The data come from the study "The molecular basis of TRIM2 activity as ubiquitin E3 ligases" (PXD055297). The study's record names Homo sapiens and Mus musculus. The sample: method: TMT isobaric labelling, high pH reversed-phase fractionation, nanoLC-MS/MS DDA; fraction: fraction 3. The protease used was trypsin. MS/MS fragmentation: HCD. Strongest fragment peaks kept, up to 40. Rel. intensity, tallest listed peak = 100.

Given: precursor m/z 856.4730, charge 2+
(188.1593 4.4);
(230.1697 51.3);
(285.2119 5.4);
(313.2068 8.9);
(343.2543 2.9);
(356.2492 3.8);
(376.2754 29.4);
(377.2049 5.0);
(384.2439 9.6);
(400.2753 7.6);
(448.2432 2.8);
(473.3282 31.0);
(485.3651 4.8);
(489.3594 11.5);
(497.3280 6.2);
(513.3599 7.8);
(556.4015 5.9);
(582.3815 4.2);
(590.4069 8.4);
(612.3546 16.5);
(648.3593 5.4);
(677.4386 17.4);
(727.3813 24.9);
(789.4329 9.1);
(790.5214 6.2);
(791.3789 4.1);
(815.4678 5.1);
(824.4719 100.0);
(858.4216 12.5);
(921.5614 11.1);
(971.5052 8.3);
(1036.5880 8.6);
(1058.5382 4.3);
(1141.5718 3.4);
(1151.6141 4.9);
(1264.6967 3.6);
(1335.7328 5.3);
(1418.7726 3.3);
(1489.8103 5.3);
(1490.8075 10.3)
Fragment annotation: 230.1697: cleaved tag | 376.2754: y1+ | 377.2049: b1+ | 384.2439: b2-CH4SO+ | 448.2432: b2+ | 489.3594: y2+ | 497.3280: b3-CH4SO+ | 590.4069: y3+ | 612.3546: b4-CH4SO+ | 677.4386: y4+ | 727.3813: b5-CH4SO+ | 790.5214: y5+ | 791.3789: b5+ | 824.4719: precursor-CH4SO++ | 858.4216: b6-CH4SO+ | 921.5614: y6+ | 971.5052: b7-CH4SO+ | 1036.5880: y7+ | 1058.5382: b8-CH4SO+ | 1151.6141: y8+ | 1264.6967: y9+ | 1335.7328: y10+
Peptide call: (+229.16)-M(+15.99)ALDDMISTLK(+229.16)
How sure: confident, 99%
Elemental formula: C68[13C]8H132N14[15N]2O23S2
Calculated mass: 1710.9302 Da
Mass error: +0.7 ppm
Share of listed intensity explained: 73%
Source protein: T-complex protein 1 subunit gamma (Cct3, P80318)
Residues: 128-138
Species: Mus musculus